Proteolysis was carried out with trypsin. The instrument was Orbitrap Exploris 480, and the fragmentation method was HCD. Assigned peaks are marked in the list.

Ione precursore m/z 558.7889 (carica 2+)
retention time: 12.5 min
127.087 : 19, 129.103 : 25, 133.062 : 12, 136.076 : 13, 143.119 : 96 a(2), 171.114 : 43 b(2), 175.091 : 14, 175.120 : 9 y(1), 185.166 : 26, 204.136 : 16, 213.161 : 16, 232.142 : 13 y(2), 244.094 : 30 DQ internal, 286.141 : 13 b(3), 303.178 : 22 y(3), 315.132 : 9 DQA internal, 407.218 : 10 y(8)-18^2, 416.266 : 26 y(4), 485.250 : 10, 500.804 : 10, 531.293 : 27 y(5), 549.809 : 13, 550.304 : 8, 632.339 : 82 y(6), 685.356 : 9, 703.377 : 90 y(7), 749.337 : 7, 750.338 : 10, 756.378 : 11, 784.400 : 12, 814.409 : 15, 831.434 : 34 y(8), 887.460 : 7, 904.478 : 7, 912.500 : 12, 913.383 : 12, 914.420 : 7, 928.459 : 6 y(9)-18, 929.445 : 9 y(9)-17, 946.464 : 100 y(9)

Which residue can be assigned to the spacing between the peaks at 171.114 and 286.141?
A gap of 115.027 fits aspartate (D), residue mass 115.027.

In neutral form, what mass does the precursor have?
The value is 1115.563 Da, the product of (m/z − 1.00728) and 2.

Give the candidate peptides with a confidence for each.
1. AVDQATDLAGR [99%]

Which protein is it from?
Methyl-accepting chemotaxis protein (C3Y92_16285, A0A4P6HNQ7, Solidesulfovibrio carbinolicus), residues 665 to 675.